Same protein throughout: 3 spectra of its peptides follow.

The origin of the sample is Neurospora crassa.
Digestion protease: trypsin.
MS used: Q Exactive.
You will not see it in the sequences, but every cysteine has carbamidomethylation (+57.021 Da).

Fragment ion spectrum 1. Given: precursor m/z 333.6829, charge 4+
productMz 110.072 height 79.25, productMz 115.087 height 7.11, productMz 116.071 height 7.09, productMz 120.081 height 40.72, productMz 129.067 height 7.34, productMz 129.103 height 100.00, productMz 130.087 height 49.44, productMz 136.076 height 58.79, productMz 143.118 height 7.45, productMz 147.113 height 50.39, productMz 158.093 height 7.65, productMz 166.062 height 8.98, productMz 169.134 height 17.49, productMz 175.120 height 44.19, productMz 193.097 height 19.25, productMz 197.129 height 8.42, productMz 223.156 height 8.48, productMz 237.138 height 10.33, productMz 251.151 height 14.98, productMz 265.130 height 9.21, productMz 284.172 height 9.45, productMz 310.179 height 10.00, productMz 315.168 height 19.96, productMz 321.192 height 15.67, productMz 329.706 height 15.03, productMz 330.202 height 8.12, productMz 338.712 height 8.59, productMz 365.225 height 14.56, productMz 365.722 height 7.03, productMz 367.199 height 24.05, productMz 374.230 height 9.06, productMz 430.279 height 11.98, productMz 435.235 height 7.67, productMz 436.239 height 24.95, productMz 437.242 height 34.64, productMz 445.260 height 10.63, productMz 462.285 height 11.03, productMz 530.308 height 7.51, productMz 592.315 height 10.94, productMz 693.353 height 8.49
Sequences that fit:
1. KPVHLTAAM(ox)GYK [firm]
Fragment assignments:
productMz 110.072 height 79.25 annotation Imm-H, productMz 115.087 height 7.11 annotation unassigned, productMz 116.071 height 7.09 annotation unassigned, productMz 120.081 height 40.72 annotation unassigned, productMz 129.067 height 7.34 annotation unassigned, productMz 129.103 height 100.00 annotation y1-H2O, productMz 130.087 height 49.44 annotation y1-NH3, productMz 136.076 height 58.79 annotation Imm-Y, productMz 143.118 height 7.45 annotation unassigned, productMz 147.113 height 50.39 annotation y1, productMz 158.093 height 7.65 annotation unassigned, productMz 166.062 height 8.98 annotation unassigned, productMz 169.134 height 17.49 annotation internal-PV-CO, productMz 175.120 height 44.19 annotation unassigned, productMz 193.097 height 19.25 annotation unassigned, productMz 197.129 height 8.42 annotation internal-PV, productMz 223.156 height 8.48 annotation internal-HL-CO, productMz 237.138 height 10.33 annotation unassigned, productMz 251.151 height 14.98 annotation internal-HL, productMz 265.130 height 9.21 annotation unassigned, productMz 284.172 height 9.45 annotation unassigned, productMz 310.179 height 10.00 annotation y2, productMz 315.168 height 19.96 annotation unassigned, productMz 321.192 height 15.67 annotation unassigned, productMz 329.706 height 15.03 annotation b6-H2O(2+), productMz 330.202 height 8.12 annotation b6-NH3(2+), productMz 338.712 height 8.59 annotation b6(2+), productMz 365.225 height 14.56 annotation b7-H2O(2+), productMz 365.722 height 7.03 annotation b7-NH3(2+), productMz 367.199 height 24.05 annotation y3, productMz 374.230 height 9.06 annotation b7(2+), productMz 430.279 height 11.98 annotation unassigned, productMz 435.235 height 7.67 annotation unassigned, productMz 436.239 height 24.95 annotation unassigned, productMz 437.242 height 34.64 annotation unassigned, productMz 445.260 height 10.63 annotation b4-NH3, productMz 462.285 height 11.03 annotation b4, productMz 530.308 height 7.51 annotation unassigned, productMz 592.315 height 10.94 annotation y6-CH4SO, productMz 693.353 height 8.49 annotation unassigned

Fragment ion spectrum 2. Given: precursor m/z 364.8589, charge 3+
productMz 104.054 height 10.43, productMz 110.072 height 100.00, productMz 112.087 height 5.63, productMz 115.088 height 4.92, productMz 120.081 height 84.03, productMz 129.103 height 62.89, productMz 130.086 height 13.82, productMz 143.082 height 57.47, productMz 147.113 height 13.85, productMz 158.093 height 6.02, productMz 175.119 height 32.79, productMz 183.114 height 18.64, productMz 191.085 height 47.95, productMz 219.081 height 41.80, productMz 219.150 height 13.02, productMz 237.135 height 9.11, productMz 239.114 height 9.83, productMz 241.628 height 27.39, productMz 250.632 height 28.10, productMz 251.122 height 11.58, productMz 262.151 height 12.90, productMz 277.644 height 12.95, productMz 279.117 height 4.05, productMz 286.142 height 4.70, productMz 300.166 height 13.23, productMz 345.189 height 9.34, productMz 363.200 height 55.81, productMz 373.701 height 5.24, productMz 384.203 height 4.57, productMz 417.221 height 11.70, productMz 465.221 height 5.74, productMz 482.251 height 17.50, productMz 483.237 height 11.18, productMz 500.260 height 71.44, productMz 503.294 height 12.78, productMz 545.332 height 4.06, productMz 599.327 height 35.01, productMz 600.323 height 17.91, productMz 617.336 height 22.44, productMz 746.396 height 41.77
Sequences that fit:
1. KSMFVHTSR [firm]
Fragment assignments:
productMz 104.054 height 10.43 annotation Imm-M, productMz 110.072 height 100.00 annotation Imm-H, productMz 112.087 height 5.63 annotation Imm-R-NH3, productMz 115.088 height 4.92 annotation unassigned, productMz 120.081 height 84.03 annotation Imm-F, productMz 129.103 height 62.89 annotation unassigned, productMz 130.086 height 13.82 annotation unassigned, productMz 143.082 height 57.47 annotation unassigned, productMz 147.113 height 13.85 annotation unassigned, productMz 158.093 height 6.02 annotation y1-NH3, productMz 175.119 height 32.79 annotation y1, productMz 183.114 height 18.64 annotation unassigned, productMz 191.085 height 47.95 annotation internal-SM-CO, productMz 219.081 height 41.80 annotation internal-SM, productMz 219.150 height 13.02 annotation unassigned, productMz 237.135 height 9.11 annotation internal-VH, productMz 239.114 height 9.83 annotation b4-NH3(2+), productMz 241.628 height 27.39 annotation y4-H2O(2+), productMz 250.632 height 28.10 annotation y4(2+), productMz 251.122 height 11.58 annotation internal-MF-CO, productMz 262.151 height 12.90 annotation y2, productMz 277.644 height 12.95 annotation unassigned, productMz 279.117 height 4.05 annotation internal-MF, productMz 286.142 height 4.70 annotation unassigned, productMz 300.166 height 13.23 annotation y5(2+), productMz 345.189 height 9.34 annotation y3-H2O, productMz 363.200 height 55.81 annotation y3, productMz 373.701 height 5.24 annotation y6(2+), productMz 384.203 height 4.57 annotation internal-FVH, productMz 417.221 height 11.70 annotation unassigned, productMz 465.221 height 5.74 annotation unassigned, productMz 482.251 height 17.50 annotation y4-H2O, productMz 483.237 height 11.18 annotation y4-NH3, productMz 500.260 height 71.44 annotation y4, productMz 503.294 height 12.78 annotation unassigned, productMz 545.332 height 4.06 annotation unassigned, productMz 599.327 height 35.01 annotation y5, productMz 600.323 height 17.91 annotation unassigned, productMz 617.336 height 22.44 annotation unassigned, productMz 746.396 height 41.77 annotation y6

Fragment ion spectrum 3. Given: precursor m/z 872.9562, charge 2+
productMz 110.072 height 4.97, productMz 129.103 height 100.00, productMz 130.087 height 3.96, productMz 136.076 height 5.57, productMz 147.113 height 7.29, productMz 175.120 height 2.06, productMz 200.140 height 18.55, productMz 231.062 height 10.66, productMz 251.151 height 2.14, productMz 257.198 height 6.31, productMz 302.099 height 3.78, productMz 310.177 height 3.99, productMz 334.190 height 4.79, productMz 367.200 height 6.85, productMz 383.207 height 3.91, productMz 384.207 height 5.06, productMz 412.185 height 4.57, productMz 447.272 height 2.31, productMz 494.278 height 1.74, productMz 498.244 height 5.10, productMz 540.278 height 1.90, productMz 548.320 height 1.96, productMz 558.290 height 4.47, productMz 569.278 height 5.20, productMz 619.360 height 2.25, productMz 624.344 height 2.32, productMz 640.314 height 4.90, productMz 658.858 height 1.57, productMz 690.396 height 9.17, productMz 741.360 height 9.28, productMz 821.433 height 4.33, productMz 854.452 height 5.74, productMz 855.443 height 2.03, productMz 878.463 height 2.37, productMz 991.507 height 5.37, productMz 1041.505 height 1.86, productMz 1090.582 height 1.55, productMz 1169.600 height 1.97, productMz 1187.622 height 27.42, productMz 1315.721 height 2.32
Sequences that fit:
1. DDAKKPVHLTAAMGYK [firm]
Fragment assignments:
productMz 110.072 height 4.97 annotation Imm-H, productMz 129.103 height 100.00 annotation y1-H2O, productMz 130.087 height 3.96 annotation y1-NH3, productMz 136.076 height 5.57 annotation Imm-Y, productMz 147.113 height 7.29 annotation y1, productMz 175.120 height 2.06 annotation unassigned, productMz 200.140 height 18.55 annotation internal-AK, productMz 231.062 height 10.66 annotation b2, productMz 251.151 height 2.14 annotation internal-HL, productMz 257.198 height 6.31 annotation internal-KK, productMz 302.099 height 3.78 annotation b3, productMz 310.177 height 3.99 annotation y2, productMz 334.190 height 4.79 annotation internal-PVH, productMz 367.200 height 6.85 annotation y3, productMz 383.207 height 3.91 annotation unassigned, productMz 384.207 height 5.06 annotation unassigned, productMz 412.185 height 4.57 annotation b4-H2O, productMz 447.272 height 2.31 annotation internal-PVHL, productMz 494.278 height 1.74 annotation unassigned, productMz 498.244 height 5.10 annotation y4, productMz 540.278 height 1.90 annotation b5-H2O, productMz 548.320 height 1.96 annotation internal-PVHLT, productMz 558.290 height 4.47 annotation b5, productMz 569.278 height 5.20 annotation y5, productMz 619.360 height 2.25 annotation internal-PVHLTA, productMz 624.344 height 2.32 annotation b12(2+), productMz 640.314 height 4.90 annotation y6, productMz 658.858 height 1.57 annotation unassigned, productMz 690.396 height 9.17 annotation unassigned, productMz 741.360 height 9.28 annotation y7, productMz 821.433 height 4.33 annotation unassigned, productMz 854.452 height 5.74 annotation y8, productMz 855.443 height 2.03 annotation unassigned, productMz 878.463 height 2.37 annotation unassigned, productMz 991.507 height 5.37 annotation y9, productMz 1041.505 height 1.86 annotation unassigned, productMz 1090.582 height 1.55 annotation y10, productMz 1169.600 height 1.97 annotation unassigned, productMz 1187.622 height 27.42 annotation y11, productMz 1315.721 height 2.32 annotation y12

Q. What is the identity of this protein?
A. Large ribosomal subunit protein uL3 (rpl-3, P59671).

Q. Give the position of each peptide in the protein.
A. DDAKKPVHLTAAMGYK (35-50), KPVHLTAAMGYK (39-50), KSMFVHTSR (341-349).

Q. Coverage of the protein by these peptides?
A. In residues: 25 of 392, or 6%.